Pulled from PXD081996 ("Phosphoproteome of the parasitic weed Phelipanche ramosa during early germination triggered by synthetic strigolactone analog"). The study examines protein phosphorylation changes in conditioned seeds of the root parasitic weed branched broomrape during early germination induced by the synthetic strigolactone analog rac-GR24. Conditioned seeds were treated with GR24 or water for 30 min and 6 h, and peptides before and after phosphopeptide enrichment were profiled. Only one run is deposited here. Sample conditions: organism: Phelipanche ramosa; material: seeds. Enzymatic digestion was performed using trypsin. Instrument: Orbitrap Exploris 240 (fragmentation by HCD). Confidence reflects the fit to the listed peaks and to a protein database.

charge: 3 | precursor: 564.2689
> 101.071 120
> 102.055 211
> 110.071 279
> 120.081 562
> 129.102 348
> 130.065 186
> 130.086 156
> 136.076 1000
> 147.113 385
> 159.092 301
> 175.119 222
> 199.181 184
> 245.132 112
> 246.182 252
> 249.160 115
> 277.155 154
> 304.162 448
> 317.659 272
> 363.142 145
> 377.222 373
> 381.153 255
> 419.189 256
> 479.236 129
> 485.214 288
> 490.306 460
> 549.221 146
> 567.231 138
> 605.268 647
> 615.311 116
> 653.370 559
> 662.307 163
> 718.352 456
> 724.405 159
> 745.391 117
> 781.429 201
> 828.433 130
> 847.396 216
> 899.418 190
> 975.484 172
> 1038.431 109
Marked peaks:
mz,ion
147.11,y1 +K
246.18,y2 +V
377.22,y3 +M
490.31,y4 +L
653.37,y5 +Y
724.41,y6 +A
781.43,y7 +G
381.15,b3 +ENH
567.23,b4 +W
1038.43,b9
129.10,y1-18
130.09,y1-17
363.14,b3-18
549.22,b4-18
662.31,b5-18
102.06,a1
245.13,int LM
249.16,int YL-28
277.16,int YL
479.24,int AYLM
110.07,imm(H)
136.08,imm(Y)
159.09,imm(W)
Rank 1: ENHWLDDGAYLMVK, 99%
Modifications: none; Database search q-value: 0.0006; Precursor neutral mass: 1689.785 Da; Residues whose order the peaks leave open: E1-H3, L5-D7